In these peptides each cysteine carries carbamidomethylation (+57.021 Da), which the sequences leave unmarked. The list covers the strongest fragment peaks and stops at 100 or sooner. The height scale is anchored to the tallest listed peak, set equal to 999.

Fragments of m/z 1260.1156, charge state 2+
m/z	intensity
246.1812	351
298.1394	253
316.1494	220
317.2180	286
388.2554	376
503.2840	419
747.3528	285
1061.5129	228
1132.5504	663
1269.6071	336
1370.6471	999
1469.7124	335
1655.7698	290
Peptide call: VSEITYGNWVTHASQVEDDAAVK
Chance of being right: 0.90
Not ruled out: none close
Monoisotopic mass: 2518.1976 Da
Precursor error: +7.6 ppm
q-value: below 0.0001
Precursor neutral mass: 2518.217 Da
Residues the ladder does not order: V1-E3, I4-W9, S14-V16, E17-D18, V22-K23
Ion assignments: 246.1812 y2, 317.2180 y3, 388.2554 y4, 503.2840 y5, 747.3528 y7, 1061.5129 y10, 1132.5504 y11, 1269.6071 y12, 1370.6471 y13, 1469.7124 y14, 316.1494 b3, 298.1394 b3-H2O

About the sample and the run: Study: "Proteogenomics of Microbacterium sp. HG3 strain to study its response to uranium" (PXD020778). Sample source (organism): Microbacterium sp. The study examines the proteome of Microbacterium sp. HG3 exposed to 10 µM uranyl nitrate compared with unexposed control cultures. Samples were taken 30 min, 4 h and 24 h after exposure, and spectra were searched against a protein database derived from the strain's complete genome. Proteolysis: trypsin. Instrument used: Q Exactive HF.